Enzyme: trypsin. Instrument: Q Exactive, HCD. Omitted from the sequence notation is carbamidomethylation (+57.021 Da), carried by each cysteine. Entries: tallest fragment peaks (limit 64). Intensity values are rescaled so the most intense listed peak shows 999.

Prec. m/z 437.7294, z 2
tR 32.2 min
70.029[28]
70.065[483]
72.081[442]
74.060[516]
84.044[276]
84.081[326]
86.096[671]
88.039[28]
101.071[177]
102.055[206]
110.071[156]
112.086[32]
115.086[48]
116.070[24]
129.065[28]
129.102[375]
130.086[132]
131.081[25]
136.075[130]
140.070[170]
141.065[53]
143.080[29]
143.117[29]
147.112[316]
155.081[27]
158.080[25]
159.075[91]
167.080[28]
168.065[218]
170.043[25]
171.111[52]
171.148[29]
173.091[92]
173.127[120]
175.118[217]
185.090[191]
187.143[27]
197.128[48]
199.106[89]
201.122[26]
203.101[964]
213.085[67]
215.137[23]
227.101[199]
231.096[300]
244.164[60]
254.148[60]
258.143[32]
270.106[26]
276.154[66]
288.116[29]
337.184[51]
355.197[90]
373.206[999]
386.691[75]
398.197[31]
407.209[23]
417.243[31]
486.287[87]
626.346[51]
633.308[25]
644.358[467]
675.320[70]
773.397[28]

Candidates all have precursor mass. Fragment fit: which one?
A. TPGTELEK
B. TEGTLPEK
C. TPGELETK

B, which is TEGTLPEK. Looking at matched b and y ions, we get 4 for A, 8 for B and 3 for C.

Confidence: 99%
Fragment matches:
- y3, 373.21
- a2, 203.10
- imm. L/I, 86.10
- a1, 74.06
- imm. P, 70.07
- y6, 644.36
- y1-18, 129.10
- imm. K-17, 84.08
- y1, 147.11
- b2, 231.10
- imm. E-18, 84.04
- imm. E, 102.06
- internal PE, 227.10
- y1-17, 130.09
- internal GT, 159.08
- y3-18, 355.20
- internal PE-28, 199.11
- y4, 486.29
- b2-18, 213.09
- y2, 276.15
- internal GT-18, 141.07
- y6-18, 626.35
- internal TL-18, 197.13
- y2-18, 258.14
- b3, 288.12
- y7, 773.40
- internal TL-28, 187.14
- b3-18, 270.11
- internal GT-28, 131.08
- internal TL, 215.14